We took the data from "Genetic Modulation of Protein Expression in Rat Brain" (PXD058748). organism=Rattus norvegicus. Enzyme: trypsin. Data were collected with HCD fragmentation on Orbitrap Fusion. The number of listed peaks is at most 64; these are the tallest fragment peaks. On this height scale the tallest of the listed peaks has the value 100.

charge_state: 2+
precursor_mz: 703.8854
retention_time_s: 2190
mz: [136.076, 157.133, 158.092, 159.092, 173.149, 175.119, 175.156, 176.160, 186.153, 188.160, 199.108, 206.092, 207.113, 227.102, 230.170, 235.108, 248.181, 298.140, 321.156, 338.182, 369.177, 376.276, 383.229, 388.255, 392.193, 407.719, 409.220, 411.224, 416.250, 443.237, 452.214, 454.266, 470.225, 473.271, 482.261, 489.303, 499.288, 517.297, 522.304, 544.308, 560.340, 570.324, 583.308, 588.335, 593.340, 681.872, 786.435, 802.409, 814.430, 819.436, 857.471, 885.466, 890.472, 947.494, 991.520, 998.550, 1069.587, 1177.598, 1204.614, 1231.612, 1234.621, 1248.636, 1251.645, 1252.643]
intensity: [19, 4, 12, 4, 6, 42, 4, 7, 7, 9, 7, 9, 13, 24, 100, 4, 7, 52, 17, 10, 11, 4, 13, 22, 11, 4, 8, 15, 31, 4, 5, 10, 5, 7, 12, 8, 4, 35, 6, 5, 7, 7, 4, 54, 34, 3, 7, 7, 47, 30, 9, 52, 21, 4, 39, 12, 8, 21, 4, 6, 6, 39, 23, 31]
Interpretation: (tmt)-WTAPEAIAYR
Confidence: secure, 99%
Calculated mass: 1405.7557 Da; Mass error: +0.4 ppm; Intensity explained: 76%; Bond coverage: 8 of 9; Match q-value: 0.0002; Observed mass: 1405.756 Da
Identified fragments: {"imm(Y)": 136.076, "y1-NH3+": 158.092, "imm(W)": 159.092, "y1+": 175.119, "internal PE-CO": 199.108, "internal AY-CO": 207.113, "internal PE": 227.102, "tag ion": 230.170, "internal AY": 235.108, "internal APE": 298.140, "y2-NH3+": 321.156, "y2+": 338.182, "internal APEA": 369.177, "a1+": 388.255, "y3-NH3+": 392.193, "y3+": 409.220, "internal PEAI": 411.224, "b1+": 416.250, "internal PEAIA": 482.261, "a2+": 489.303, "b2-H2O+": 499.288, "b2+": 517.297, "y4+": 522.304, "a3+": 560.340, "b3-H2O+": 570.324, "b3+": 588.335, "y5+": 593.340, "a5+": 786.435, "y7-NH3+": 802.409, "b5+": 814.430, "y7+": 819.436, "a6+": 857.471, "b6+": 885.466, "y8+": 890.472, "y9+": 991.520, "b7+": 998.550, "b8+": 1069.587}